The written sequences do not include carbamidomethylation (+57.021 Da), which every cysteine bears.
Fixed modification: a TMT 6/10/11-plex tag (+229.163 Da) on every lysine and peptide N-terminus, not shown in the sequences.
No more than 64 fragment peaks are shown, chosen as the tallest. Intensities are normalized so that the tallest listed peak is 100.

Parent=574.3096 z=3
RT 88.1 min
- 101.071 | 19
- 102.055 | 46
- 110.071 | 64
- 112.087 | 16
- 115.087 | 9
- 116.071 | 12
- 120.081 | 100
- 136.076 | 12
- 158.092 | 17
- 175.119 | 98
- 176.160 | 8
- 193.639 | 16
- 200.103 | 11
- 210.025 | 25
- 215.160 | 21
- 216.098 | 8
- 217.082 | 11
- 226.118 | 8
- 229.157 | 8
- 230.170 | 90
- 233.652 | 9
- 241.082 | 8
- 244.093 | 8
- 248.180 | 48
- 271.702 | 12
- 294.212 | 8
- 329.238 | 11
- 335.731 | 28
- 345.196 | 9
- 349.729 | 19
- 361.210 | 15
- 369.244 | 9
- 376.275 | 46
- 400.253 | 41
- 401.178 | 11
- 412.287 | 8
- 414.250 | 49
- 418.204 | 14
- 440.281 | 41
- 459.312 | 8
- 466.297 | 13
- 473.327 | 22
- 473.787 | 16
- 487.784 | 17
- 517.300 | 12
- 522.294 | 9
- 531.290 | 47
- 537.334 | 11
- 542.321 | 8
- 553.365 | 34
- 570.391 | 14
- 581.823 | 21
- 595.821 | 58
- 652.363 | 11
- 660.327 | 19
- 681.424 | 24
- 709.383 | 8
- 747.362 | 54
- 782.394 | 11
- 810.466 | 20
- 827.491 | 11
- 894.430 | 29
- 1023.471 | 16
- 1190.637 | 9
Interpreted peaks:
ion	m/z
y1	175.12
y3	418.20
y4	531.29
y5	660.33
y6	747.36
y7	894.43
y8	1023.47
b1 2+	193.64
b2 2+	229.16
b3	570.39
b4 2+	349.73
b5	827.49
b5 2+	414.25
b6 2+	487.78
b8	1190.64
b8 2+	595.82
b9 2+	652.36
b10 2+	709.38
y1-NH3	158.09
y3-NH3	401.18
b2-NH3	440.28
b3-NH3	553.37
b4-NH3	681.42
b5-NH3	810.47
b7-H2O 2+	522.29
int. NE-CO	216.10
int. SE	217.08
int. NE	244.09
imm(Q)	101.07
imm(E)	102.06
imm(R-NH3)	112.09
imm(F)	120.08
tag ion	230.17
ID: RALQEFSELNER (0.99)
Mods: only the fixed ones
Mass error: -2.2 ppm
Matched intensity: 64%
Protein match: Serine/threonine-protein kinase MRCK beta (Cdc42bpb, Q7TT50)
Location: 572-583
Organism: Mus musculus
Precursor neutral mass: 1719.907 Da

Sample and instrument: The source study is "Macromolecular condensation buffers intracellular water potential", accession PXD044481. Origin (species): Mus musculus. Sample conditions: material: primary lung fibroblasts; tmt channels: control, hypoosmotic, hyperosmotic, low temperature, high temperature (duplicates) mixed in one run. The proteins had been digested by trypsin. Spectra were acquired by HCD fragmentation; the instrument was Q Exactive.